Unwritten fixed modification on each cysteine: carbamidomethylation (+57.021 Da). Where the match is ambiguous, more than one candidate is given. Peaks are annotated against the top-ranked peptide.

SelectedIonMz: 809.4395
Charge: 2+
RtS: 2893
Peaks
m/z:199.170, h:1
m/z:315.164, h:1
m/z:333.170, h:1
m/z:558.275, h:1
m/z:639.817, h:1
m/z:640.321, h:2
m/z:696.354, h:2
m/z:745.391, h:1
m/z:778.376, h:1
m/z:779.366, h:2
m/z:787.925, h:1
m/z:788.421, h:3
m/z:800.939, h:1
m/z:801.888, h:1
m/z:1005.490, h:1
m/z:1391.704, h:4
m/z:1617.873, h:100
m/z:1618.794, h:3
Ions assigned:
778.38  y8
1005.49  y10 +IN
639.82  y13(2+) +TTA
1391.70  y14 +L
696.35  y14(2+)
1617.87  parent
640.32  y13(2+) isotope
Top candidate: LILTTAINPTPAGEGK + a sodium ion in place of a proton (+21.982 Da) (site open) (confidence 0.40)
Neutral mass: 1616.864 Da

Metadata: Protein digestion was performed with trypsin.